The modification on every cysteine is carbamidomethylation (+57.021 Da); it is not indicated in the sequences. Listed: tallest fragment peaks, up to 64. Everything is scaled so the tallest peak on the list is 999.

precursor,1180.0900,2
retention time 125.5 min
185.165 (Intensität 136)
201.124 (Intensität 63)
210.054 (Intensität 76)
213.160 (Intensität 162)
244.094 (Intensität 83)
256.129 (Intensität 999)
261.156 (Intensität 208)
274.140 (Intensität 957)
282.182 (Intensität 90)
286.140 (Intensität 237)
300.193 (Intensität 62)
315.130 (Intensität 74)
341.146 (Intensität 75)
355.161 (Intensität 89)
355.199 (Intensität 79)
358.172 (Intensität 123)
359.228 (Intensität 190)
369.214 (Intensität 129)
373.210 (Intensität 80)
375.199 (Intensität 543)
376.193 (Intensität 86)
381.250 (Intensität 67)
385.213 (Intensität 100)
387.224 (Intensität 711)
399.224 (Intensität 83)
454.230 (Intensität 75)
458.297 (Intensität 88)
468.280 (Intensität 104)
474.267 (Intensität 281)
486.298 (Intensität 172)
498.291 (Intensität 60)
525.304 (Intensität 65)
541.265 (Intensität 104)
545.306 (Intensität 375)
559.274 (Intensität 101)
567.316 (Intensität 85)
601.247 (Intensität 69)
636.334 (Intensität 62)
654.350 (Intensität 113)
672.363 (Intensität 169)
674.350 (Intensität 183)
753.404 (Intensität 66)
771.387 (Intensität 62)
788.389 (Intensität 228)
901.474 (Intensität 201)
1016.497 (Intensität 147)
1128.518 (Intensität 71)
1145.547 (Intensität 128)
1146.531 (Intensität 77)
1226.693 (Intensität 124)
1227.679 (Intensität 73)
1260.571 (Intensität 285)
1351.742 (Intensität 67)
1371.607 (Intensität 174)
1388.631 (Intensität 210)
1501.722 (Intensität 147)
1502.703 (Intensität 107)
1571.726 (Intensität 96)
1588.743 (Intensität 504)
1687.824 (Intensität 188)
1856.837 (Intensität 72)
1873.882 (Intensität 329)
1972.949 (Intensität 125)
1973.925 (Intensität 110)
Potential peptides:
- SSVIVGEVSLQDEDLNEAVNNK (prob. 0.99)
Modifications: none
Molecular formula: C98H163N27O40
Monoisotopic mass: 2358.1551 Da
Precursor error: +4.4 ppm
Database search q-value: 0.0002
Residues whose order the peaks leave open: S1-V3, G6-E7, N21-K22
Interpreted peaks:
185.165 (Intensität 136) (internal-VI-CO)
201.124 (Intensität 63) (internal-SL)
210.054 (Intensität 76) (?)
213.160 (Intensität 162) (internal-VI)
244.094 (Intensität 83) (internal-QD)
256.129 (Intensität 999) (b(3)-H2O)
261.156 (Intensität 208) (y(2))
274.140 (Intensität 957) (b(3))
282.182 (Intensität 90) (internal-SVI-H2O)
286.140 (Intensität 237) (internal-VGE)
300.193 (Intensität 62) (internal-SVI)
315.130 (Intensität 74) (internal-NEA)
341.146 (Intensität 75) (?)
355.161 (Intensität 89) (?)
355.199 (Intensität 79) (?)
358.172 (Intensität 123) (y(3)-NH3)
359.228 (Intensität 190) (a(4))
369.214 (Intensität 129) (b(4)-H2O)
373.210 (Intensität 80) (?)
375.199 (Intensität 543) (y(3))
376.193 (Intensität 86) (?)
381.250 (Intensität 67) (?)
385.213 (Intensität 100) (?)
387.224 (Intensität 711) (b(4))
399.224 (Intensität 83) (internal-IVGE)
454.230 (Intensität 75) (?)
458.297 (Intensität 88) (a(5))
468.280 (Intensität 104) (b(5)-H2O)
474.267 (Intensität 281) (y(4))
486.298 (Intensität 172) (b(5))
498.291 (Intensität 60) (?)
525.304 (Intensität 65) (b(6)-H2O)
541.265 (Intensität 104) (?)
545.306 (Intensität 375) (y(5))
559.274 (Intensität 101) (?)
567.316 (Intensität 85) (?)
601.247 (Intensität 69) (?)
636.334 (Intensität 62) (?)
654.350 (Intensität 113) (b(7)-H2O)
672.363 (Intensität 169) (b(7))
674.350 (Intensität 183) (y(6))
753.404 (Intensität 66) (?)
771.387 (Intensität 62) (?)
788.389 (Intensität 228) (y(7))
901.474 (Intensität 201) (y(8))
1016.497 (Intensität 147) (y(9))
1128.518 (Intensität 71) (y(10)-NH3)
1145.547 (Intensität 128) (y(10))
1146.531 (Intensität 77) (?)
1226.693 (Intensität 124) (?)
1227.679 (Intensität 73) (?)
1260.571 (Intensität 285) (y(11))
1351.742 (Intensität 67) (?)
1371.607 (Intensität 174) (y(12)-NH3)
1388.631 (Intensität 210) (y(12))
1501.722 (Intensität 147) (y(13))
1502.703 (Intensität 107) (?)
1571.726 (Intensität 96) (y(14)-NH3)
1588.743 (Intensität 504) (y(14))
1687.824 (Intensität 188) (y(15))
1856.837 (Intensität 72) (y(17)-NH3)
1873.882 (Intensität 329) (y(17))
1972.949 (Intensität 125) (y(18))
1973.925 (Intensität 110) (?)

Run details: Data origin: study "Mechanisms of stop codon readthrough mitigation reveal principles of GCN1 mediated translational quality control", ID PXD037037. The study covers Caenorhabditis elegans and Homo sapiens. Peptides were produced with trypsin as the protease. The mass spectrometer used was Q Exactive HF, with HCD as the fragmentation method.